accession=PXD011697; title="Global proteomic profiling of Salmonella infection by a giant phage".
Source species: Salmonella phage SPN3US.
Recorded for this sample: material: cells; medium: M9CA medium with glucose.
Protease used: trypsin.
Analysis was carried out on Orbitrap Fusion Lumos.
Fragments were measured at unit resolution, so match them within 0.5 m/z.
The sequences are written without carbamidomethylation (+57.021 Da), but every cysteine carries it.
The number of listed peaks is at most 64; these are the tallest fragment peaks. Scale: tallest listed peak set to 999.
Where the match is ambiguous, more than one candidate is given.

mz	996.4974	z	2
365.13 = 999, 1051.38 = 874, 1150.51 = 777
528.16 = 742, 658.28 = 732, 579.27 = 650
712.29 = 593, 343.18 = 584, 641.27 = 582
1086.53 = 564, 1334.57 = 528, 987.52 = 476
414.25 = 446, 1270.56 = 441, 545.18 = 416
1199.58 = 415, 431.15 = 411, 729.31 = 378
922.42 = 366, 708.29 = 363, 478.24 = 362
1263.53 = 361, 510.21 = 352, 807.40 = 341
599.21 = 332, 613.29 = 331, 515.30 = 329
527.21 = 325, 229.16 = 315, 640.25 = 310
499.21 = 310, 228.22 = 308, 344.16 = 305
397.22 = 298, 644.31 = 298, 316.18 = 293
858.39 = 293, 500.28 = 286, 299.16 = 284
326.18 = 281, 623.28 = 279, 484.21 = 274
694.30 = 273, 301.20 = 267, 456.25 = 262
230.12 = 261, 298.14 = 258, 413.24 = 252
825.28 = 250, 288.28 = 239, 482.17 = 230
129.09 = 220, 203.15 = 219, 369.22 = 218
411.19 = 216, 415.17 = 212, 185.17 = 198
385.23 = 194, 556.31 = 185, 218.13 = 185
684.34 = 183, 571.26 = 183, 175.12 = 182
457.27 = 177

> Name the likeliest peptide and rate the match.
SDLDNLALVEDVETIM(+15.99)AK
Reliability: near certain

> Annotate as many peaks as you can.
218.13 is y2, 365.13 is y3, 478.24 is y4, 579.27 is y5, 708.29 is y6, 807.40 is y7, 922.42 is y8, 1051.38 is y9, 1150.51 is y10, 1263.53 is y11, 1334.57 is y12, 203.15 is b2, 316.18 is b3, 431.15 is b4, 545.18 is b5, 658.28 is b6, 729.31 is b7, 129.09 is y1-18, 623.28 is y11-18^2, 298.14 is b3-18, 413.24 is b4-18, 527.21 is b5-18, 528.16 is b5-17, 640.25 is b6-18, 641.27 is b6-17, 712.29 is b7-17, 825.28 is b8-17, 175.12 is a2, 987.52 is precursor-18^2